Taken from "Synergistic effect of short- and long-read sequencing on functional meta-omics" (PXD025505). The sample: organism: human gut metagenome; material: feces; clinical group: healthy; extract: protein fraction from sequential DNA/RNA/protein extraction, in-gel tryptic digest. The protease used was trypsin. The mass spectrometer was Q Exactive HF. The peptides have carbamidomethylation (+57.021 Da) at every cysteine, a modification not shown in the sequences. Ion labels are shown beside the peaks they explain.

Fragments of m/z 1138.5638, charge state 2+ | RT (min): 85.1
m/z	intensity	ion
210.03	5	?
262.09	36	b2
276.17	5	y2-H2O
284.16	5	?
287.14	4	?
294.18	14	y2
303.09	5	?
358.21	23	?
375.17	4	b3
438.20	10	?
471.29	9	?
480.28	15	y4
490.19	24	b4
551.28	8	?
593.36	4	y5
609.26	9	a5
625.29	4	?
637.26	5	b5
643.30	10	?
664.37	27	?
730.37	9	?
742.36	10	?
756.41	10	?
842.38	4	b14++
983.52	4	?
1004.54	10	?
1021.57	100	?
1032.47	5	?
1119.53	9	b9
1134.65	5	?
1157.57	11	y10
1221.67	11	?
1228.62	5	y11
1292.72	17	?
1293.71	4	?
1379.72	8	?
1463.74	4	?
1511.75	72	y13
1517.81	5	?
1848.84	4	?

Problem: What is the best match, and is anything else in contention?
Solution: TCIDFKPWAGETNYISVFK, 0.90
Probable co-eluting peptide: SAQLGDAVQLASLPPAGDILPNK, charge 2, m/z 1138.12; its peaks: b3 at 287.14; y3 at 358.21; y4 at 471.29; b7 at 643.30; b10 at 983.52; y10 at 1021.57; y11 at 1134.65; y12 at 1221.67; y13 at 1292.72